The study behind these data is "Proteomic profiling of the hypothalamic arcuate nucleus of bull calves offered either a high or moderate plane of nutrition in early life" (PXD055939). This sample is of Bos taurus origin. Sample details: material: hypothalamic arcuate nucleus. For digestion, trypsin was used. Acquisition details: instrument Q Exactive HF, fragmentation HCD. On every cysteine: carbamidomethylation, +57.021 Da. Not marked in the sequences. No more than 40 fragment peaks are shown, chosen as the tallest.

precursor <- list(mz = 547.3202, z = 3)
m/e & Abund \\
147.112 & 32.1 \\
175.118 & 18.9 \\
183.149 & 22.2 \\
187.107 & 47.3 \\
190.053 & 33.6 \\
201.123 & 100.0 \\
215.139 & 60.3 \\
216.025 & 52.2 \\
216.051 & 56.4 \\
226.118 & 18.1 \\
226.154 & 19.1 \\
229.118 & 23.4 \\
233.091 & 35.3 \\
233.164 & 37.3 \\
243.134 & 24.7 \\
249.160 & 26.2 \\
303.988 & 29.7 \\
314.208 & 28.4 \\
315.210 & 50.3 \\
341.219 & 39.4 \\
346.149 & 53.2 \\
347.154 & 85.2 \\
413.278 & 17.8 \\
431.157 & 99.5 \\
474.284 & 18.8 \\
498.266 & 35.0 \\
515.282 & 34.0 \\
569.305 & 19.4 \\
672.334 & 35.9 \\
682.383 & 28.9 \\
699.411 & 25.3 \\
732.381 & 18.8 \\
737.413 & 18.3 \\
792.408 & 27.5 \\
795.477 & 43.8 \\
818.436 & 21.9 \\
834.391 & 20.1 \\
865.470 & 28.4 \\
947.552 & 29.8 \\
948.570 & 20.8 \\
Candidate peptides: {"LEPKPQPPVAEIPPK": "strong, 90%"}
PTMs: none; Elemental formula: C77H126N18O21; Explained intensity: 17%; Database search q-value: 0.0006; Protein's organism: Bos taurus; Precursor neutral mass: 1638.939 Da
Assignments: 147.112 -> y1; 215.139 -> a2; 226.154 -> y2-H2O; 243.134 -> b2; 341.219 -> y3; 474.284 -> y9²⁺; 699.411 -> y13²⁺; 947.552 -> y9